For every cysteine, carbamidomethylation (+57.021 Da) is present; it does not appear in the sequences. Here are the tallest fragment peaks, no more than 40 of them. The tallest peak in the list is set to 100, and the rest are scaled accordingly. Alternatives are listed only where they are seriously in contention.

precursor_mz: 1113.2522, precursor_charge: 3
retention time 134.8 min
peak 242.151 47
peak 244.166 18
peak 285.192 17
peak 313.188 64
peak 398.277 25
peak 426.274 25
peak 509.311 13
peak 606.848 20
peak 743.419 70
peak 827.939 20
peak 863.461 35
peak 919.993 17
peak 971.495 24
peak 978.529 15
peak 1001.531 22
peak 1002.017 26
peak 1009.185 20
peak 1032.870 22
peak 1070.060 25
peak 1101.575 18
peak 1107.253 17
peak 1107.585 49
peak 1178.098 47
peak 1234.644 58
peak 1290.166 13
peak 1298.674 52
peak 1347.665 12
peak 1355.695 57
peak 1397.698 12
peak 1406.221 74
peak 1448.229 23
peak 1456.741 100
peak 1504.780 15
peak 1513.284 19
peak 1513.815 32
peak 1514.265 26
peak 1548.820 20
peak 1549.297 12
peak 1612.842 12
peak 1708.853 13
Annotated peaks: 743.419 -> y7, 606.848 -> y11++, 827.939 -> y16++, 863.461 -> y17++ +A, 919.993 -> y18++ +L, 1001.531 -> y19++ +Y, 1070.060 -> y20++ +H, 1178.098 -> y22++ +ES, 1234.644 -> y23++ +L, 1298.674 -> y24++ +Q, 1355.695 -> y25++ +N, 1406.221 -> y26++ +T, 1456.741 -> y27++ +T, 1513.284 -> y28++ +L, 1032.870 -> y29+++ +A, 242.151 -> b3 +AGL, 313.188 -> b4 +A, 426.274 -> b5 +L, 1612.842 -> b15, 1290.166 -> y24-NH3++, 1397.698 -> y26-NH3++, 1448.229 -> y27-NH3++, 1504.780 -> y28-NH3++, 509.311 -> b6-H2O, 285.192 -> a4, 398.277 -> a5, 1107.253 -> p-H2O+++, 1107.585 -> p-NH3+++
Ranked matches:
  AGLALTTNQLESHYLAGGNVDRVVDANIAAQR: 90%
Mods: none
Calculated monoisotopic mass: 3336.7175 Da
Cleavages seen: 15 of 31
Source protein: Flotillin-like protein FloA (floA, Q99TS3)
Position in protein: 67-98
Organism: Staphylococcus aureus

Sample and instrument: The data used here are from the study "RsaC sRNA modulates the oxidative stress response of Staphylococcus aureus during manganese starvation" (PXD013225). Source organism: Staphylococcus aureus. Experimental condition: material: cytoplasmic proteins; method: label-free nanoLC-MS/MS. The proteins had been digested by trypsin.